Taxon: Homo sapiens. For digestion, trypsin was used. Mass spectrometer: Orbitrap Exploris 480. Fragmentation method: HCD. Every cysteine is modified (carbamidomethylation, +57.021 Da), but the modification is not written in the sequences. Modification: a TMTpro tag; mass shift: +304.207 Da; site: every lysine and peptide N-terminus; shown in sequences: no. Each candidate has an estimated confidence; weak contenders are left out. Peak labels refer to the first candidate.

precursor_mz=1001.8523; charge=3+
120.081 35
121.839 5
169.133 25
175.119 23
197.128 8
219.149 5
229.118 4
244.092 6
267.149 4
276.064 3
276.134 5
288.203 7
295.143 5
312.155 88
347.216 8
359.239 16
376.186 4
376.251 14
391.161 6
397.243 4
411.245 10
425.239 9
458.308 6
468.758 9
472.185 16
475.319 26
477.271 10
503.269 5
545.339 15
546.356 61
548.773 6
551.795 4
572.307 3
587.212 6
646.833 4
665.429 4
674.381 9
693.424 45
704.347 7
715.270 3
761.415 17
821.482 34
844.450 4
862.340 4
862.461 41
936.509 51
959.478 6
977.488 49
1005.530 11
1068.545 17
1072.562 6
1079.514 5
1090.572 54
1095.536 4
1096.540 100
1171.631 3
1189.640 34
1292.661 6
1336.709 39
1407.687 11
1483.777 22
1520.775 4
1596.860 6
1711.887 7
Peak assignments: 175.12 is y(1), 288.20 is y(2), 359.24 is y(3), 458.31 is y(4), 545.34 is y(5), 674.38 is y(6), 761.42 is y(7), 862.46 is y(8), 977.49 is y(9), 1090.57 is y(10), 1189.64 is y(11), 1336.71 is y(12), 1483.78 is y(13), 1596.86 is y(14), 1711.89 is y(15), 376.25 is b(1), 475.32 is b(2), 546.36 is b(3), 693.42 is b(4), 821.48 is b(5), 936.51 is b(6), 1096.54 is b(7), 1292.66 is b(9), 1407.69 is b(10), 1520.78 is b(11), 844.45 is y(8)-18, 959.48 is y(9)-18, 1072.56 is y(10)-18, 1171.63 is y(11)-18, 1079.51 is b(7)-17, 665.43 is a(4), 1068.55 is a(7), 169.13 is internal PV-28, 197.13 is internal PV, 229.12 is internal DL, 244.09 is internal QD, 267.15 is internal FF-28, 276.06 is internal DC, 276.13 is internal FQ, 295.14 is internal FF, 312.16 is internal PVD, 376.19 is internal DLF, 391.16 is internal FQD, 425.24 is internal PVDL, 472.19 is internal DCPV, 572.31 is internal PVDLF, 120.08 is F immonium
Best match: AVAFQDCPVDLFFVLDTSESVALR
Confidence: secure, 99%
Also possible: nothing close
PTMs: only the fixed ones; Theoretical neutral mass: 3002.5384 Da; Explained intensity: 90%; Protein: Collagen alpha-1(VI) chain (COL6A1, P12109); Location: 28-51; Organism: Homo sapiens; Neutral mass: 3002.535 Da; Stretches of unproven order: P8-V9